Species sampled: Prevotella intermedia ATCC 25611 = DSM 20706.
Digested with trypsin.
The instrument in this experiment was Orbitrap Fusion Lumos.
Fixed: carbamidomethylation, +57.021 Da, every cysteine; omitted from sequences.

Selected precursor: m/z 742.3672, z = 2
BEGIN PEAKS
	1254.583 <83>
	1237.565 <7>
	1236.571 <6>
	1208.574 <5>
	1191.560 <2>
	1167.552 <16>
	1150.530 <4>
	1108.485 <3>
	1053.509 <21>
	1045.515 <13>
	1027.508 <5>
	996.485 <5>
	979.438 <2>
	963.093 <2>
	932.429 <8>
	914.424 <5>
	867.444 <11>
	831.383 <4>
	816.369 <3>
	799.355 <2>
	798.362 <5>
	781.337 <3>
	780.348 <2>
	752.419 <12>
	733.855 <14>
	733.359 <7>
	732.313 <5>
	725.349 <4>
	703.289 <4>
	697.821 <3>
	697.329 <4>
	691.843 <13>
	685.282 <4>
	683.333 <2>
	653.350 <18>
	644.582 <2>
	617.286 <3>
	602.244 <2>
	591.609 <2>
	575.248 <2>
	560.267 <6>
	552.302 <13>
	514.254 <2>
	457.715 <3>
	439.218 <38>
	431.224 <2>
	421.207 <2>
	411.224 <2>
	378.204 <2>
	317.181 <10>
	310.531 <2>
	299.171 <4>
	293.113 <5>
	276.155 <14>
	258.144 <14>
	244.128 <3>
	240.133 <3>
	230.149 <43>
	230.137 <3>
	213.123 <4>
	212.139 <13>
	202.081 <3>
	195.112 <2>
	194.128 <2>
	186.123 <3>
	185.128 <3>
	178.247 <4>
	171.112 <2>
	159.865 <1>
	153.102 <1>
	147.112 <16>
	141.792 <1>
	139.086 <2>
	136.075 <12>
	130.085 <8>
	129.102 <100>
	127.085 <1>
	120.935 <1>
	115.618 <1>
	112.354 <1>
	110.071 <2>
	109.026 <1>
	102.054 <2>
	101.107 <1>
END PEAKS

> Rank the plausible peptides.
TKSNGEDVTIYEK [0.99]

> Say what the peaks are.
Imm-K (101.11), Imm-E (102.05), y1-H2O (129.10), y1-NH3 (130.09), Imm-Y (136.08), y1 (147.11), int SN (202.08), b2-H2O (212.14), b2-NH3 (213.12), b2 (230.15), y2-H2O (258.14), y2 (276.16), int YE (293.11), b3-H2O (299.17), b3 (317.18), int TIY (378.20), y3-H2O (421.21), b4 (431.22), y3 (439.22), b9-H2O++ (457.72), b10-H2O++ (514.25), y4 (552.30), b6 (617.29), y5 (653.35), y12-NH3++ (683.33), y12++ (691.84), b7 (732.31), p-H2O++ (733.36), p-NH3++ (733.86), y6 (752.42), b8 (831.38), y7 (867.44), b9-H2O (914.42), b9 (932.43), y8 (996.49), b10-H2O (1027.51), b10 (1045.52), y9 (1053.51), y10-NH3 (1150.53), y10 (1167.55), b11-NH3 (1191.56), b11 (1208.57), y11-H2O (1236.57), y11-NH3 (1237.57), y11 (1254.58)

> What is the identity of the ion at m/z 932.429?
The ion at m/z 932.429 is b9, corresponding to the first 9 residues (TKSNGEDVT), charge 1+.

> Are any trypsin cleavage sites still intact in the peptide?
Missed sites: 1, after K2.